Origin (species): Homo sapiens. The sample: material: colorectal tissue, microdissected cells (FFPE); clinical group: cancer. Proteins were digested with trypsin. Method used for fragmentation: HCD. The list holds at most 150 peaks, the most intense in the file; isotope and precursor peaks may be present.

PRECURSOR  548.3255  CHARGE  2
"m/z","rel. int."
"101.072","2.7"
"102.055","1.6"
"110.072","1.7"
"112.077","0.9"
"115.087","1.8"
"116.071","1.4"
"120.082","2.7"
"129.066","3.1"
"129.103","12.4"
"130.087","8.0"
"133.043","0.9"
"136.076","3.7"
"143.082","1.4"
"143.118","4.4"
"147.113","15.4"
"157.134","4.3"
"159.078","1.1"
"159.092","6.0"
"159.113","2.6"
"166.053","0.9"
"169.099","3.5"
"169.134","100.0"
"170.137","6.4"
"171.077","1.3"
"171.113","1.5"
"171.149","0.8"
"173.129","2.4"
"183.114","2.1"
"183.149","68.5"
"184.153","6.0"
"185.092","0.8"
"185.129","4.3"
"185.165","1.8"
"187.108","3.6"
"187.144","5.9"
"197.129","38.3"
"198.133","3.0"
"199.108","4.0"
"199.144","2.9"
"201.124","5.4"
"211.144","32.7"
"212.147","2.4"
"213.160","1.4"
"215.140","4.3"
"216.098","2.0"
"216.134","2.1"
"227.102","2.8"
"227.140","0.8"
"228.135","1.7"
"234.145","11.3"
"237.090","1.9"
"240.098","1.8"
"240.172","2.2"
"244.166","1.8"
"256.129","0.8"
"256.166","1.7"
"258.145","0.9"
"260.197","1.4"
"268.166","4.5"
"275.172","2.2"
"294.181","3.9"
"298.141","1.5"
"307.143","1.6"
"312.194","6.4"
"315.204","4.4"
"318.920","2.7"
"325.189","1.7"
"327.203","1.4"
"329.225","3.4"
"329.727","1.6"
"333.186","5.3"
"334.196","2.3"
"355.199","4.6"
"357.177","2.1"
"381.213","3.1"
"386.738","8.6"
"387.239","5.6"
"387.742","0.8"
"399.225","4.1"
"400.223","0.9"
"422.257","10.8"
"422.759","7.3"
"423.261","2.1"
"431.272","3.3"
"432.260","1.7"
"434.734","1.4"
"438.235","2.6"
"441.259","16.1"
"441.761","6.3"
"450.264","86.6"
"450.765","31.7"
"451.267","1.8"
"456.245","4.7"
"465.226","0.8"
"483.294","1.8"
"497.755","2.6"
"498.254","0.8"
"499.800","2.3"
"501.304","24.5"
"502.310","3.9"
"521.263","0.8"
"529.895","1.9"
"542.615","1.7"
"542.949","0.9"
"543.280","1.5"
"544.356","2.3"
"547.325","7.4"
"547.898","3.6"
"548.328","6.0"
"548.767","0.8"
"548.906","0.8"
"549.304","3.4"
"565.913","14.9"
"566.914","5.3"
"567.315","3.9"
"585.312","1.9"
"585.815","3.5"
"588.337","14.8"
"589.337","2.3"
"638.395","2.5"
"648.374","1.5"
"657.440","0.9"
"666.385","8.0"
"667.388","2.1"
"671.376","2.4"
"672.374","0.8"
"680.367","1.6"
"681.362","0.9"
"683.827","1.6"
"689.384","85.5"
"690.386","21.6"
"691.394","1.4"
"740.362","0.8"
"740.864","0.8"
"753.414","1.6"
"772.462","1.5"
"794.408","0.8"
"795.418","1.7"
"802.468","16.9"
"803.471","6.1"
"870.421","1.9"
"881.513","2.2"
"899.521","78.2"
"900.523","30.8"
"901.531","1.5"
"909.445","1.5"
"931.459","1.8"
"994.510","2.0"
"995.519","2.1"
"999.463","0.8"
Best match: PVPITSPAVSK
Estimated probability: 99%
Elemental formula: C50H86N12O15
Monoisotopic mass: 1094.6336 Da
Precursor mass error: +2.6 ppm
Share of listed intensity explained: 77%
From protein: PDZ and LIM domain protein 5 (PDLIM5, Q96HC4)
Protein positions: 106-116
Organism: Homo sapiens
Assigned peaks: 169.134 -> a2, 450.264 -> y9++, 689.384 -> y7, 899.521 -> y9, 183.149 -> int PI-CO, 197.129 -> b2, 211.144 -> int PI, 450.765 -> y9++ M+1, 900.523 -> y9 M+1, 501.304 -> y5, 690.386 -> y7 M+1, 802.468 -> y8, 441.259 -> y9-H2O++, 147.113 -> y1, 588.337 -> y6, 129.103 -> y1-H2O, 234.145 -> y2, 130.087 -> y1-NH3, 170.137 -> a2 M+1, 312.194 -> int PIT, 441.761 -> y9-H2O++ M+1, 803.471 -> y8 M+1, 548.328 -> prec++, 184.153 -> int PI-CO M+1, 187.144 -> int IT-CO, 355.199 -> int SPAV, 268.166 -> int PAV, 315.204 -> y3-H2O, 143.118 -> int AV-CO, 215.140 -> int IT, 399.225 -> int PITS, 294.181 -> b3, 567.315 -> int PITSPA, 502.310 -> y5 M+1, 187.108 -> int VS, 169.099 -> int PA, 198.133 -> b2 M+1, 159.113 -> int VS-CO, 671.376 -> y7-H2O, 212.147 -> int PI M+1, 589.337 -> y6 M+1, 499.800 -> y10++, 881.513 -> y9-H2O, 216.134 -> y2-H2O, 357.177 -> int TSPA, 483.294 -> y5-H2O, 451.267 -> y9++ M+2, 901.531 -> y9 M+2, 171.113 -> int AV, 691.394 -> y7 M+2, 258.145 -> int AVS, 185.092 -> int SP, 256.129 -> int SPA, 672.374 -> y7-H2O M+1